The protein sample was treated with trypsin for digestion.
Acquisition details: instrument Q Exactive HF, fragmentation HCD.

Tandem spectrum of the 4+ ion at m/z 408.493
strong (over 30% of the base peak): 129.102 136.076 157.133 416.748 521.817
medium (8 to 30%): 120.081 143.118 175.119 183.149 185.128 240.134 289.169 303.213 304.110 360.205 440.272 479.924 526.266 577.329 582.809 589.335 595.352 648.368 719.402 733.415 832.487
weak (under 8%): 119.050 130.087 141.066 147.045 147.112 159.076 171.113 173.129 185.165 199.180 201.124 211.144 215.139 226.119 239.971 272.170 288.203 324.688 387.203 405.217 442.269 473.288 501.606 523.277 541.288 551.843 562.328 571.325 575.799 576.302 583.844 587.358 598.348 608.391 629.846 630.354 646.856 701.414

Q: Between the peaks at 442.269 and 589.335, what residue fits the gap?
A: The observed gap, 147.066, agrees with the residue mass of phenylalanine (F), 147.068.

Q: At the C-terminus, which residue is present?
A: Arginine [R].

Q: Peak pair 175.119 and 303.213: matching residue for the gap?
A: The difference is 128.094, which corresponds to lysine (K), residue mass 128.095.

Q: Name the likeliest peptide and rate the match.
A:
* ALEKFPLLAAHHKR	confident, 99%

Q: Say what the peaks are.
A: 416.748 (y7^2); 521.817 (y9^2); 157.133 (a2); 175.119 (y1); 120.081 (immonium F); 719.402 (y6); 360.205 (y6^2); 440.272 (y3); 589.335 (b5); 595.352 (y10^2); 648.368 (y5); 832.487 (y7); 577.329 (y4); 289.169 (y4^2); 185.128 (b2); 183.149 (internal PL-28); 303.213 (y2); 473.288 (y8^2); 324.688 (y5^2); 211.144 (internal PL); 442.269 (b4); 571.325 (b5-18)

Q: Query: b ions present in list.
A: b2, b4 and b5.